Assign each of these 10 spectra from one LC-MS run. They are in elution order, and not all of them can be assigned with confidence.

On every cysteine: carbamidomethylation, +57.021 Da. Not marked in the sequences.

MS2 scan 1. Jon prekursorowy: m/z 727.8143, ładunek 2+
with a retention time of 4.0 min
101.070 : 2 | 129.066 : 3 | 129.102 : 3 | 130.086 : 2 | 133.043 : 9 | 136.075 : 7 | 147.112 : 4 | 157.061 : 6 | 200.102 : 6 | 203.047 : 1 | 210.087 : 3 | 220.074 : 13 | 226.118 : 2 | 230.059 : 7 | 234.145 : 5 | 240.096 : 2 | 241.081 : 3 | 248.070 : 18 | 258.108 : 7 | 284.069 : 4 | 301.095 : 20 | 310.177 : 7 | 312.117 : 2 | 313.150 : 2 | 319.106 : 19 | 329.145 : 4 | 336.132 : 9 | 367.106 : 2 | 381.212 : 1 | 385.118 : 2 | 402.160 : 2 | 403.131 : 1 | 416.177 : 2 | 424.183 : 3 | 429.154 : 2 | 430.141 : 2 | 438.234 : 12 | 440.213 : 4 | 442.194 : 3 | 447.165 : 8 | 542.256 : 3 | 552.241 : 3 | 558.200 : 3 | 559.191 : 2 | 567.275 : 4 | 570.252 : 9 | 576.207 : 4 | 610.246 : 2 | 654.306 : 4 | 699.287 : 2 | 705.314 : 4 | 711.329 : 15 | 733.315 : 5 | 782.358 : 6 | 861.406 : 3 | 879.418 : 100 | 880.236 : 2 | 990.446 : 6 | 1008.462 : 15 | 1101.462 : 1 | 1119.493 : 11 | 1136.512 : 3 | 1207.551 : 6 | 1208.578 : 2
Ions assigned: -
Interpretation: no peptide assigned

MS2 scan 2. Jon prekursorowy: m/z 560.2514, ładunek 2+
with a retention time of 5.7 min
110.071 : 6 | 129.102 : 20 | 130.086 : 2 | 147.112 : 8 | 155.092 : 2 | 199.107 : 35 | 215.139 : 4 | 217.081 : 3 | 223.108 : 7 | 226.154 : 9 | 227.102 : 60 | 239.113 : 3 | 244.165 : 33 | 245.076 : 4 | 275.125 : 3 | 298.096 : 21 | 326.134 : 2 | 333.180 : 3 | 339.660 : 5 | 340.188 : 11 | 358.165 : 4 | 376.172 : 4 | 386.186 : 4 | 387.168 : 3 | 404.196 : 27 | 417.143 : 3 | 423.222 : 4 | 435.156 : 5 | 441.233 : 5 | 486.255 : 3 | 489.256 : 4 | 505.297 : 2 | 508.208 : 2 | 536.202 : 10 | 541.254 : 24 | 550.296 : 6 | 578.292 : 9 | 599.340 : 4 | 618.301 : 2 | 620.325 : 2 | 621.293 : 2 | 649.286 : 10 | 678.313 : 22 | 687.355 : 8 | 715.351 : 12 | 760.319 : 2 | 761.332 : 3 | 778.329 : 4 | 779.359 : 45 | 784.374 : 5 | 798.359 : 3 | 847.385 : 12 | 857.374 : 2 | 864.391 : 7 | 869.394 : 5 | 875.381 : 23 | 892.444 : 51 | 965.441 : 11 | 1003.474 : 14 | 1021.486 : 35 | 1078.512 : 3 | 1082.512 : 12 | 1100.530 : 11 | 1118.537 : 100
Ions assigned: -
Interpretation: none found
Several fragments fit a peptide of similar m/z: IKEDILTDEDEKTK, 3+, precursor 559.62. Ions: y1+ 147.112, b4+ 486.255, y4+ 505.297, b5+ 599.340, y5+ 620.325, y7+ 864.391, y8+ 965.441

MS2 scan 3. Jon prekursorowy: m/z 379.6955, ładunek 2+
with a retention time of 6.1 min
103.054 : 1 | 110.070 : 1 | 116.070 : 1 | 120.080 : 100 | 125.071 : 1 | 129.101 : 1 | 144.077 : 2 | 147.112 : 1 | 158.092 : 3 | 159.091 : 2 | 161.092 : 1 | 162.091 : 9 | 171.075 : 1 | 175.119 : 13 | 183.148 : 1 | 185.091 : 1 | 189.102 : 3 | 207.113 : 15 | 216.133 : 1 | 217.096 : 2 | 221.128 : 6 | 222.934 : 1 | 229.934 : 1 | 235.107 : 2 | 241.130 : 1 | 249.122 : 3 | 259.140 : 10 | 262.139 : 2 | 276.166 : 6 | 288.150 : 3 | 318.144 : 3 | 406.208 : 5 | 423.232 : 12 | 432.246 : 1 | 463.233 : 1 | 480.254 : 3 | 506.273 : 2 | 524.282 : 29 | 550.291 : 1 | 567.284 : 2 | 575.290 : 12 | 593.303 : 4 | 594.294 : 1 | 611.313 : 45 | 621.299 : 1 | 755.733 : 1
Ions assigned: -
Interpretation: not identified

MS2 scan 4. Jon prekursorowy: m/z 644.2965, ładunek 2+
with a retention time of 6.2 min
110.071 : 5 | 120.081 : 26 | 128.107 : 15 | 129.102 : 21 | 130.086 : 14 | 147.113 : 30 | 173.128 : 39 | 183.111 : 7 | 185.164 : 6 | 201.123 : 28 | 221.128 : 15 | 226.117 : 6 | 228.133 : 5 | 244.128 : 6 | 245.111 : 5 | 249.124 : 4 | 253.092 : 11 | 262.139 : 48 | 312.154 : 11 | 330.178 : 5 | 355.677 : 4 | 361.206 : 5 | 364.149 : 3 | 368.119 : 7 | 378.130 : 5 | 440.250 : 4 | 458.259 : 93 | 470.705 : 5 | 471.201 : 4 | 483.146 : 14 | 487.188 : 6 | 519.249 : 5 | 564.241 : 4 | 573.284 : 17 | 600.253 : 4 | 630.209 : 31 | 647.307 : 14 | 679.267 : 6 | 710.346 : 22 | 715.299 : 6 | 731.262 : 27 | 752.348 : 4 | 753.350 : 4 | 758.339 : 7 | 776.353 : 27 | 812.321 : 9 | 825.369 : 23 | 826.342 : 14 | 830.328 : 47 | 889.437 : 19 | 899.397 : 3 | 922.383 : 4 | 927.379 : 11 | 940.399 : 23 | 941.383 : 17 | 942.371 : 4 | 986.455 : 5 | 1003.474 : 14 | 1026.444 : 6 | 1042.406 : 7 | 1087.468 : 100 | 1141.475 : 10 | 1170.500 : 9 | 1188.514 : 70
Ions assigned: -
Interpretation: unassigned

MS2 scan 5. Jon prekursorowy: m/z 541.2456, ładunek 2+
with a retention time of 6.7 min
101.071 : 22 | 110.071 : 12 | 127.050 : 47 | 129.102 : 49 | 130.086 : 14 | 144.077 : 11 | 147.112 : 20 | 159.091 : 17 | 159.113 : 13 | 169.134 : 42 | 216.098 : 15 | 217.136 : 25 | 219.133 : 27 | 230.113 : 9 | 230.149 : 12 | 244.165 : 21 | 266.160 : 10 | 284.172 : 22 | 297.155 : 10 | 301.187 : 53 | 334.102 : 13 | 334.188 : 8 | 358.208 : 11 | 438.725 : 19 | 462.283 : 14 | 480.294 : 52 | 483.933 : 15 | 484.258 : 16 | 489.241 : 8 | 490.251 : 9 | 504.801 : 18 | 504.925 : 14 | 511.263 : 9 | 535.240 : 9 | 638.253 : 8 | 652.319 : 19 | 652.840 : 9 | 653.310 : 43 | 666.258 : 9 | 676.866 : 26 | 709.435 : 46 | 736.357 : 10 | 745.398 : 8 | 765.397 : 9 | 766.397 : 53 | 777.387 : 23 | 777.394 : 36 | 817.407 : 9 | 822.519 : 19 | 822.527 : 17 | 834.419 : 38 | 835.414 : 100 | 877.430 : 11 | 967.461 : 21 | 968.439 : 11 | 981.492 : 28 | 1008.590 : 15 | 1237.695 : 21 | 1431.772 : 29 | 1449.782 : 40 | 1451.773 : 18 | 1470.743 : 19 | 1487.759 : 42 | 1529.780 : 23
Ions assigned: -
Interpretation: no peptide assigned

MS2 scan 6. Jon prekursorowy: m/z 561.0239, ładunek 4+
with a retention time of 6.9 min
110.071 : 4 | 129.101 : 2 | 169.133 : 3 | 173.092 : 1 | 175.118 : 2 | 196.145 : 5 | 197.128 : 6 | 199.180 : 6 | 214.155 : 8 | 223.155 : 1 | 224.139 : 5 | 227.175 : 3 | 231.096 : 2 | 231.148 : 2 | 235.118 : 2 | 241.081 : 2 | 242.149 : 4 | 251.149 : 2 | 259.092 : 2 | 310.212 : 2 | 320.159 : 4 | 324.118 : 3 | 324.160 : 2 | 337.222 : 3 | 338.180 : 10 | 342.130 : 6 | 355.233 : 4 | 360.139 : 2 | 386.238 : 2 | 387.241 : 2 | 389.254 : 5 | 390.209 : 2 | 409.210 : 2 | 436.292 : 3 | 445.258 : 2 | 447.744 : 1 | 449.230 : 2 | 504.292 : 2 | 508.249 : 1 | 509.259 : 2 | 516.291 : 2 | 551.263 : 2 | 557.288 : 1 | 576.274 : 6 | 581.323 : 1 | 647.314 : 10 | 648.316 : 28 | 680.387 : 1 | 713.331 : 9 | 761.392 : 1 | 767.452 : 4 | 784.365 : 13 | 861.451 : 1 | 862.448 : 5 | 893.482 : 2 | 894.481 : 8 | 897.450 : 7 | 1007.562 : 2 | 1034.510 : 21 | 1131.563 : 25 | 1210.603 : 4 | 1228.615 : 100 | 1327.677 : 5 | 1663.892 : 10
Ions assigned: -
Interpretation: unassigned

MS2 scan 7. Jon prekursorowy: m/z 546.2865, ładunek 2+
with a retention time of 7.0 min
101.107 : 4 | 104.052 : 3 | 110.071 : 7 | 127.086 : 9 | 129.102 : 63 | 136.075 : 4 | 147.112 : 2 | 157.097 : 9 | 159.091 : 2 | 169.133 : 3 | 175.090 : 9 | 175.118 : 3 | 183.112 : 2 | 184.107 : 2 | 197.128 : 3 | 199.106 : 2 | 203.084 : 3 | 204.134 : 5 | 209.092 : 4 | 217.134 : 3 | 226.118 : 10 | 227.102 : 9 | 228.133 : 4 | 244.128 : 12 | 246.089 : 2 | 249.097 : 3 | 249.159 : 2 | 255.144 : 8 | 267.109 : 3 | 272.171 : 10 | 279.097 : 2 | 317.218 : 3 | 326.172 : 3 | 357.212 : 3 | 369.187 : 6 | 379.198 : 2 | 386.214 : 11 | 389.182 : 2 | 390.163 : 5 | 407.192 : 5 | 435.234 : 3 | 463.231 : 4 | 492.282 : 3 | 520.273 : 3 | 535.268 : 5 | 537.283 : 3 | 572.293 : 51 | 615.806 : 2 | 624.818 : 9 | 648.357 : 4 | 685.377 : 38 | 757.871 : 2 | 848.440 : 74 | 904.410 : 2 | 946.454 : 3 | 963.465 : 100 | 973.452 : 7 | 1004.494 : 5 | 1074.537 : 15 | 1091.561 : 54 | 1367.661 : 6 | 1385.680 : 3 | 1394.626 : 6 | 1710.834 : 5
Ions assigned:
m/z 175.118: y1+
m/z 272.171: y2+
m/z 685.377: y5+
m/z 848.440: y6+
m/z 963.465: y7+
m/z 244.128: b2+
m/z 407.192: b3+
m/z 255.144: y2-NH3+
m/z 226.118: b2-H2O+
m/z 227.102: b2-NH3+
m/z 389.182: b3-H2O+
m/z 390.163: b3-NH3+
m/z 101.107: a1+
m/z 379.198: a3+
m/z 537.283: parent-H2O++
m/z 1091.561: parent+
m/z 228.133: int. NL
m/z 279.097: int. DY
m/z 136.075: imm Y
m/z 159.091: imm W
Interpretation: KDYWNLPR
Match probability: 70%
Other possibilities: KDYWLNPR - 15%
These differ by one swap of neighbours.

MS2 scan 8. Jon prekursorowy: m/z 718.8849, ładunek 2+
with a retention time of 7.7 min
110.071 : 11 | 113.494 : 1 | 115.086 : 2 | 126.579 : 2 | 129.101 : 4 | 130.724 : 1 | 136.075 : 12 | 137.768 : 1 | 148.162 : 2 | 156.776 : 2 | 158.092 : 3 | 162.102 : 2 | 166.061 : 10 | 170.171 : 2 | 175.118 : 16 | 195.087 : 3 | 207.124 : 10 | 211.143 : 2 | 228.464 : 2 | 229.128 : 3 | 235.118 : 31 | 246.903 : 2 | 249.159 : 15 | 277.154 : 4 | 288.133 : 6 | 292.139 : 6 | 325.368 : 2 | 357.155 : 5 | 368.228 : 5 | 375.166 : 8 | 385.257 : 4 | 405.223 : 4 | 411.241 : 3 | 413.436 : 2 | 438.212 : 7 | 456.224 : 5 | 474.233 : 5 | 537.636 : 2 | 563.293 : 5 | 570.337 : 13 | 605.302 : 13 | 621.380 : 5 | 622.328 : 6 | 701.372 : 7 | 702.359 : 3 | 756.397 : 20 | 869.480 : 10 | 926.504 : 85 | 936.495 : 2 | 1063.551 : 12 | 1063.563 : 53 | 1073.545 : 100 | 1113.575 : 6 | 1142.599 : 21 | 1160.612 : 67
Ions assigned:
m/z 175.118: y1+
m/z 385.257: y3+
m/z 570.337: y5+
m/z 756.397: y7+
m/z 869.480: y8+
m/z 926.504: y9+
m/z 1063.563: y10+
m/z 1160.612: y11+
m/z 277.154: b2+
m/z 158.092: y1-NH3+
m/z 368.228: y3-NH3+
m/z 1142.599: y11-H2O+
m/z 249.159: a2+
m/z 195.087: int. HG
m/z 207.124: int. PH-CO
m/z 211.143: int. LP
m/z 235.118: int. PH
m/z 292.139: int. PHG
m/z 405.223: int. LPHG
m/z 110.071: imm H
m/z 136.075: imm Y
Interpretation: YLPHGLGEGQPLR
Match probability: 99%
Chemical formula: C65H101N19O18
Calculated monoisotopic mass: 1435.7572 Da

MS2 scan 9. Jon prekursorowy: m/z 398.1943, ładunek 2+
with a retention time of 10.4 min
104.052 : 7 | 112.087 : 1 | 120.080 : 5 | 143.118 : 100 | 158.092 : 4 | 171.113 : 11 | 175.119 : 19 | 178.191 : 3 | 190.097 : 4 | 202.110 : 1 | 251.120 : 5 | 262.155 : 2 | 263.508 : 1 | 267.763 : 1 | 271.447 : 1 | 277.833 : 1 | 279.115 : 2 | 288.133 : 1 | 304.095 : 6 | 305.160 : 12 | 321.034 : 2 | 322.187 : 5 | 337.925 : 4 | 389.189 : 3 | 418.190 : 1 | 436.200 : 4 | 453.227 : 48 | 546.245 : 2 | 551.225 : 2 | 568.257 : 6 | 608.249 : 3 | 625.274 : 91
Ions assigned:
m/z 175.119: y1+
m/z 322.187: y2+
m/z 453.227: y3+
m/z 568.257: y4+
m/z 625.274: y5+
m/z 171.113: b2+
m/z 158.092: y1-NH3+
m/z 305.160: y2-NH3+
m/z 436.200: y3-NH3+
m/z 551.225: y4-NH3+
m/z 608.249: y5-NH3+
m/z 143.118: a2+
m/z 389.189: parent-H2O++
m/z 251.120: int. MF-CO
m/z 279.115: int. MF
m/z 304.095: int. GDM
m/z 104.052: imm M
m/z 112.087: imm R-NH3
m/z 120.080: imm F
Interpretation: GLGDMFR
Match probability: 90%
Chemical formula: C34H54N10O10S
Calculated monoisotopic mass: 794.3745 Da

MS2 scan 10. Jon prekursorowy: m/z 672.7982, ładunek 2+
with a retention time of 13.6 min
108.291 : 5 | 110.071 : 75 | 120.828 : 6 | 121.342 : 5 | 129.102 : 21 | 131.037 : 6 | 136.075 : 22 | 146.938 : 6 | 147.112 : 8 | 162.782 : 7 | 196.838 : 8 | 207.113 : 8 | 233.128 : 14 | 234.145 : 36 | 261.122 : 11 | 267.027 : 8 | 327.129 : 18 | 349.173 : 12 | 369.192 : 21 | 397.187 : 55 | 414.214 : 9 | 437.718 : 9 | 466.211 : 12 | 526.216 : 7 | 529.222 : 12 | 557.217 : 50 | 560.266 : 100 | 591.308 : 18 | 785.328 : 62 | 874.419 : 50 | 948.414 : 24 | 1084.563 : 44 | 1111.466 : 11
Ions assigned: -
Interpretation: no reliable match

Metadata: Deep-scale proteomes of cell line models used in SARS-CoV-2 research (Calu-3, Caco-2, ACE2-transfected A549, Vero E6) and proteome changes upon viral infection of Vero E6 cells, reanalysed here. Protease: trypsin. The instrument used was Orbitrap Fusion Lumos.